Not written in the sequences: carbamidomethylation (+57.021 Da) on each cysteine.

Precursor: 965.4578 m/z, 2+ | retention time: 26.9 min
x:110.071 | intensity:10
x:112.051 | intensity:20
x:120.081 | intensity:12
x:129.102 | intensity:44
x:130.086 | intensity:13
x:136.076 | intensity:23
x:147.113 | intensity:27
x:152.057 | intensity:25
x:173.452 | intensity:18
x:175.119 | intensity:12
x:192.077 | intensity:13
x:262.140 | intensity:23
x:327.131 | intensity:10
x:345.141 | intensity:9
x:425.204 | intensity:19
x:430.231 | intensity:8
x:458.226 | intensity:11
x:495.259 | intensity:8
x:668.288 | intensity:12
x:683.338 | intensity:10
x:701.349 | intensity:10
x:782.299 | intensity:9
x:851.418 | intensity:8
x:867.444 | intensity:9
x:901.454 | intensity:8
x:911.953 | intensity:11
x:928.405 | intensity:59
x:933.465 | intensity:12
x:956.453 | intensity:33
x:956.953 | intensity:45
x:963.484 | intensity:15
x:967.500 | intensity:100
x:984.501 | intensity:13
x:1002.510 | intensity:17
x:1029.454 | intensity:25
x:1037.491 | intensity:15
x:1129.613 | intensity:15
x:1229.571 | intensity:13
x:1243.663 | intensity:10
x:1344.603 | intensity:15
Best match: ETGGLKDTVTPYNEYDK (99%)
Modified residues: none
Molecular formula: C84H128N20O32
Calculated mass: 1928.9004 Da
Mass error: +0.4 ppm
Matched intensity: 58%
Bonds covered: 10 of 16
Explained peaks: y1-18 129.102; y1-17 130.086; immonium Y 136.076; y1 147.113; y2 262.140; b4-18 327.131; b4 345.141; y3 425.204; a5 430.231; b5 458.226; y5 668.288; b7-18 683.338; b7 701.349; int PYNEYD 782.299; y7 928.405; parent-18^2 956.453; parent-17^2 956.953; b10-18 984.501; b10 1002.510; y8 1029.454; y10 1229.571; y11 1344.603

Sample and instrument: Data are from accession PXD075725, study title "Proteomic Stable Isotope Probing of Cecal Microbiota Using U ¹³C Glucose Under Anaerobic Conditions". Sample conditions: organism: mouse cecal microbiota; treatment: 100% U-13C glucose labelling; medium: deoxygenated M9 medium with 0.3 g/L sodium thioglycolate; setting: anaerobic incubation. The sample was digested using trypsin. Instrument = Orbitrap Fusion Lumos; fragmentation = HCD.